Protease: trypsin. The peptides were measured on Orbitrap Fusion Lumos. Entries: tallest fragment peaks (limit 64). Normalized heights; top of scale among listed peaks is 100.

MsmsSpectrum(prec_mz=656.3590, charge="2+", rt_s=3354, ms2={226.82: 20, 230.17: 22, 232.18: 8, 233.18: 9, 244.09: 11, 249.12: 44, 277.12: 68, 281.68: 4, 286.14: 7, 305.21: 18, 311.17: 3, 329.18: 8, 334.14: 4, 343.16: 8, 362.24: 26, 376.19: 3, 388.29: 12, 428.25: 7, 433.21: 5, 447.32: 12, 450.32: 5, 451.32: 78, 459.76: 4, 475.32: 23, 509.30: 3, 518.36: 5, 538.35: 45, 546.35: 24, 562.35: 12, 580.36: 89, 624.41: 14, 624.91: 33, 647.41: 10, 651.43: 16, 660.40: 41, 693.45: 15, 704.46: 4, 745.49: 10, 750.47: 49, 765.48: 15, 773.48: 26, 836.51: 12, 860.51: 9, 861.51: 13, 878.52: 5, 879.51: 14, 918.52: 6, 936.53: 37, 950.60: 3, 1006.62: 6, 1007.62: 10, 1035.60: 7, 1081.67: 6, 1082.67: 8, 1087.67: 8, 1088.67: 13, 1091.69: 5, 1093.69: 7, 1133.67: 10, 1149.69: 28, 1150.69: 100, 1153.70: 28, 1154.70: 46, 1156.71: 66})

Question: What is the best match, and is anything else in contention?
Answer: FEVGEGIEK(+304.21) (confidence 99%)

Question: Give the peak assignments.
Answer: y1 451.32 | y2 580.36 | y3 693.45 | y4 750.47 | y5 879.51 | y6 936.53 | y7 1035.60 | b2 277.12 | b3 376.19 | b4 433.21 | y2-H2O 562.35 | y6-H2O 918.52 | y6-H2O 2+ 459.76 | y7-H2O 2+ 509.30 | a2 249.12 | GEG internal 244.09 | EVG internal 286.14 | VGEG internal 343.16 | whole tag 305.21

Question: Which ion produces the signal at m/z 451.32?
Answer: It is y1 at m/z 451.32: the last residue (K), charge 1+.

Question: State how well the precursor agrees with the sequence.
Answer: The calculated m/z is 656.3594, so the error is -0.6 ppm.

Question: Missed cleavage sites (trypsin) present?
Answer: There are none.